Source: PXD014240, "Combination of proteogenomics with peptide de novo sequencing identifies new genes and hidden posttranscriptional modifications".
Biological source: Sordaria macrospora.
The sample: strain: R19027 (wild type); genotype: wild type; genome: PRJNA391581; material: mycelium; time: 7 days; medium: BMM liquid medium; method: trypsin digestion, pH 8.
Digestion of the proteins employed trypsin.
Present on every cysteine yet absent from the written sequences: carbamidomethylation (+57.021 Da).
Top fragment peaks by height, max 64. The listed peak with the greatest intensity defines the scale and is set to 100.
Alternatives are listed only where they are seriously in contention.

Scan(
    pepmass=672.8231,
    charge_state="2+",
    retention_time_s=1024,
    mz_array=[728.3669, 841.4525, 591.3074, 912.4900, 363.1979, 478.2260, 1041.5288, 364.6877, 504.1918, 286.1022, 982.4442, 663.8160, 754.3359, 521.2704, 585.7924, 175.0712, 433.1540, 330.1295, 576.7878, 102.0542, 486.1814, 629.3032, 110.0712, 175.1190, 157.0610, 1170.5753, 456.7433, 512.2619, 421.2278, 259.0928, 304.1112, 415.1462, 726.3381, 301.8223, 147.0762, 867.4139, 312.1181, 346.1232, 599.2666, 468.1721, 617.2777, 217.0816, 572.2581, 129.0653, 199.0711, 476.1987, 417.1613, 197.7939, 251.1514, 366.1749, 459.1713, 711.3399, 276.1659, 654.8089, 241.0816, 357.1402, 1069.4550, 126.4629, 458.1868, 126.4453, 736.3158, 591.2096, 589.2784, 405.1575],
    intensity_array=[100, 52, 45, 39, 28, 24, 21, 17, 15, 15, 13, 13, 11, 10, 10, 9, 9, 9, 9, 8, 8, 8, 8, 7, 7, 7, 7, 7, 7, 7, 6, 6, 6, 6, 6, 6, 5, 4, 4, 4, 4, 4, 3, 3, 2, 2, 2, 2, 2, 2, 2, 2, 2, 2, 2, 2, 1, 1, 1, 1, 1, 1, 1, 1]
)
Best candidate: SSEEALHLDSTR (confidence 0.99)
Formula: C54H89N17O23 | Precursor mass error: -0.1 ppm | Share of listed intensity explained: 95% | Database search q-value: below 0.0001 | Protein's organism: Sordaria macrospora | Observed mass: 1343.632 Da
Identified fragments: {"y1": 175.1190, "y2": 276.1659, "y3": 363.1979, "y4": 478.2260, "y5": 591.3074, "y6": 728.3669, "y6^2+": 364.6877, "y7": 841.4525, "y7^2+": 421.2278, "y8": 912.4900, "y8^2+": 456.7433, "y9": 1041.5288, "y9^2+": 521.2704, "y10": 1170.5753, "y10^2+": 585.7924, "y11^2+": 629.3032, "b2": 175.0712, "b3": 304.1112, "b4": 433.1540, "b5": 504.1918, "b6": 617.2777, "b7": 754.3359, "b8": 867.4139, "b9": 982.4442, "y6-17": 711.3399, "y9-18^2+": 512.2619, "y10-18^2+": 576.7878, "b2-18": 157.0610, "b3-18": 286.1022, "b4-18": 415.1462, "b5-18": 486.1814, "b6-18": 599.2666, "b7-18": 736.3158, "a2": 147.0762, "a4": 405.1575, "a5": 476.1987, "a6": 589.2784, "a7": 726.3381, "parent-18^2+": 663.8160, "int. SE-18": 199.0711, "int. SE": 217.0816, "int. EE-18": 241.0816, "int. LH": 251.1514, "int. EE": 259.0928, "int. EEA-18": 312.1181, "int. EEA": 330.1295, "int. SEE": 346.1232, "int. HLD": 366.1749, "int. SEEA": 417.1613, "immonium E": 102.0542, "immonium H": 110.0712}